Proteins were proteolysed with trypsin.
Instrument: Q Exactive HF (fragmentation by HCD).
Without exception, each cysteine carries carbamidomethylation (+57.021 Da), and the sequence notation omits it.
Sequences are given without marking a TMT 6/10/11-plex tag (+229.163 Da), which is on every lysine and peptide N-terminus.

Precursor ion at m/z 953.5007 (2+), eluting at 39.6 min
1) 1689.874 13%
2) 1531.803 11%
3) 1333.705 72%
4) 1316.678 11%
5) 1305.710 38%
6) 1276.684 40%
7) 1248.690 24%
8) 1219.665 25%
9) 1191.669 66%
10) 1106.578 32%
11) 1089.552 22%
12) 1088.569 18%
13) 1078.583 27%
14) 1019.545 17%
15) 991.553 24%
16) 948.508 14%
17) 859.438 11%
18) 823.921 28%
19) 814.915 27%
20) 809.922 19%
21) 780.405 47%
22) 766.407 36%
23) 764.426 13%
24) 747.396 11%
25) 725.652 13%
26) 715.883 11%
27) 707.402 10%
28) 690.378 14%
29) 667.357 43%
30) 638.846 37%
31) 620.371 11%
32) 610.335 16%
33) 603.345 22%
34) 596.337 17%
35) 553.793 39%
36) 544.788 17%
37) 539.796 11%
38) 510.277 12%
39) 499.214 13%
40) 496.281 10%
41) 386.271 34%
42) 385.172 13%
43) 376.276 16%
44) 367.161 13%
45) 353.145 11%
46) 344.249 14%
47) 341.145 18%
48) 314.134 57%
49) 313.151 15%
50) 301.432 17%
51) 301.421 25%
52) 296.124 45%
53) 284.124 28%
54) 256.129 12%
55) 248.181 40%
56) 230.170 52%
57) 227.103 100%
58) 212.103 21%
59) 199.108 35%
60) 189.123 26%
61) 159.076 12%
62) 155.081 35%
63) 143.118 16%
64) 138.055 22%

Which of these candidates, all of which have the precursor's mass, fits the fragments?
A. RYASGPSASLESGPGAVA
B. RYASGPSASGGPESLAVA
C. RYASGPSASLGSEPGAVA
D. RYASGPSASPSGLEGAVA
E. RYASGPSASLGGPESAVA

RYASGPSASLGGPESAVA, listed as E. Series b and y, matched ions: 13 for A, 11 for B, 15 for C, 11 for D and 19 for E.

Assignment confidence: confident
Ion assignments:
int(GP): 155.08
int(AS): 159.08
y2: 189.12
int(PE-28): 199.11
int(GGP): 212.10
int(PE): 227.10
tag ion: 230.17
int(PSA): 256.13
int(GPE): 284.12
int(PES-18): 296.12
int(ASGP): 313.15
int(PES): 314.13
int(GGPE): 341.15
int(PESA): 385.17
b1: 386.27
b9-18(2+): 544.79
b9(2+): 553.79
b3-17: 603.35
b10(2+): 610.34
b3: 620.37
b11(2+): 638.85
b12(2+): 667.36
b4-17: 690.38
b4: 707.40
b13(2+): 715.88
b5-17: 747.40
b5: 764.43
b14(2+): 780.41
b15-18(2+): 814.92
b15(2+): 823.92
b16(2+): 859.44
b7: 948.51
a8: 991.55
b8: 1019.55
a9: 1078.58
b9-18: 1088.57
b9-17: 1089.55
b9: 1106.58
a10: 1191.67
b10: 1219.67
a11: 1248.69
b11: 1276.68
a12: 1305.71
b12-17: 1316.68
b12: 1333.71